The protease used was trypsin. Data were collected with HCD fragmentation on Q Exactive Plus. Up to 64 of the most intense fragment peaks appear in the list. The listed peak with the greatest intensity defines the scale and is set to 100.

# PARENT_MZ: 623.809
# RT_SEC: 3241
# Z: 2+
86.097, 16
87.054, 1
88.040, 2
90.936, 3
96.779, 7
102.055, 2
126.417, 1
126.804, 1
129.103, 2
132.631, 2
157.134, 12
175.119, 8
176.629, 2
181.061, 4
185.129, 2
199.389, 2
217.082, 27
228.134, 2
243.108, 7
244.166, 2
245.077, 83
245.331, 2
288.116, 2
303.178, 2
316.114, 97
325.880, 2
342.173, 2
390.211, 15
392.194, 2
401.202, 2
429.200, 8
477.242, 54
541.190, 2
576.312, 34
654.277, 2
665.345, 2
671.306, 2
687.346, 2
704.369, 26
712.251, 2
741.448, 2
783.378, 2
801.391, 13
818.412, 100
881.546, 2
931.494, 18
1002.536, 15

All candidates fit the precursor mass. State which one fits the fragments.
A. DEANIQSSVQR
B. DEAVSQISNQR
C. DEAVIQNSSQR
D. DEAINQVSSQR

Option D, DEAINQVSSQR. For the b and y ions, the match counts are 9 for A, 6 for B, 8 for C and 13 for D.

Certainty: strong
Peaks accounted for:
86.097 imm L/I
87.054 imm N
88.040 a1
102.055 imm E
157.134 int(AI-CO)
175.119 y1
185.129 int(AI)
217.082 a2
228.134 int(IN)
243.108 int(NQ)
245.077 b2
288.116 a3
303.178 y2
316.114 b3
390.211 y3
401.202 a4
429.200 b4
477.242 y4
576.312 y5
654.277 b6-NH3
671.306 b6
687.346 y6-NH3
704.369 y6
801.391 y7-NH3
818.412 y7
931.494 y8
1002.536 y9